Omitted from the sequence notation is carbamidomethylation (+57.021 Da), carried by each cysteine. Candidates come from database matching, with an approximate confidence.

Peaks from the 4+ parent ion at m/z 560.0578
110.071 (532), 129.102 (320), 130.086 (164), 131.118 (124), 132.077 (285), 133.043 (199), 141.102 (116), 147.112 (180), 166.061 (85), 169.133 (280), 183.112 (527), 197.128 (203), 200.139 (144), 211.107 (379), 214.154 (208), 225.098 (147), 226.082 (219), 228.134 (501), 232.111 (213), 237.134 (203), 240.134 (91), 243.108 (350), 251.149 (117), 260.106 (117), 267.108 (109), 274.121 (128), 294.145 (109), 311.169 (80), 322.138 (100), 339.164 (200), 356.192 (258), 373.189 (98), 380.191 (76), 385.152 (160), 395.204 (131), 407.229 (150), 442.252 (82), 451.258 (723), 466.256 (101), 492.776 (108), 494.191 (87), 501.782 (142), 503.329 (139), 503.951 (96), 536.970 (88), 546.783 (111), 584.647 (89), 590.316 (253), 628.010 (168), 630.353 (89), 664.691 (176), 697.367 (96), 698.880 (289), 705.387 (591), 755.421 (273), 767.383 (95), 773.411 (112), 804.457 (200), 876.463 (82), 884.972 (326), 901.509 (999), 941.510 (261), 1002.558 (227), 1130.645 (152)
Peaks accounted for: 147.112 is y1 | 503.329 is y4 | 705.387 is y6 | 804.457 is y7 | 901.509 is y8 | 451.258 is y8++ | 1002.558 is y9 | 501.782 is y9++ | 1130.645 is y10 | 630.353 is y11++ | 698.880 is y12++ | 466.256 is y12+++ | 755.421 is y13++ | 503.951 is y13+++ | 536.970 is y14+++ | 884.972 is y15++ | 590.316 is y15+++ | 941.510 is y16++ | 628.010 is y16+++ | 228.134 is b2 | 356.192 is b3 | 129.102 is y1-H2O | 130.086 is y1-NH3 | 442.252 is y8-H2O++ | 492.776 is y9-H2O++ | 876.463 is y15-NH3++ | 211.107 is b2-NH3 | 339.164 is b3-NH3 | 200.139 is a2 | 169.133 is PV-CO internal | 197.128 is PV internal | 232.111 is CV-CO internal | 243.108 is NQ internal | 251.149 is LH internal | 260.106 is CV internal | 267.108 is HE internal | 274.121 is LC internal | 373.189 is LCV internal | 380.191 is LHE internal | 395.204 is HEK internal | 110.071 is imm(H) | 133.043 is imm(C(cam))
ID: LNQLCVLHEKTPVSDRVTK
Est. probability: 99%
Chemical formula: C96H165N29O30S
Theoretical neutral mass: 2236.1998 Da
Matched intensity: 75%
Source protein: Albumin (ALB, P02768)
Taxon: Homo sapiens

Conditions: The sample was obtained from Homo sapiens. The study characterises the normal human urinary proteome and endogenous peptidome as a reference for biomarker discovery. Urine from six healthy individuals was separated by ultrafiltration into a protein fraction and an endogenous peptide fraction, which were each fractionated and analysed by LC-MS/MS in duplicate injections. The sample: material: urine; clinical group: healthy; extract: protein fraction (ultrafiltration retentate, digested); fraction: fraction 7-9; method: LC-MS/MS, Q Exactive. Fragmentation was carried out by HCD.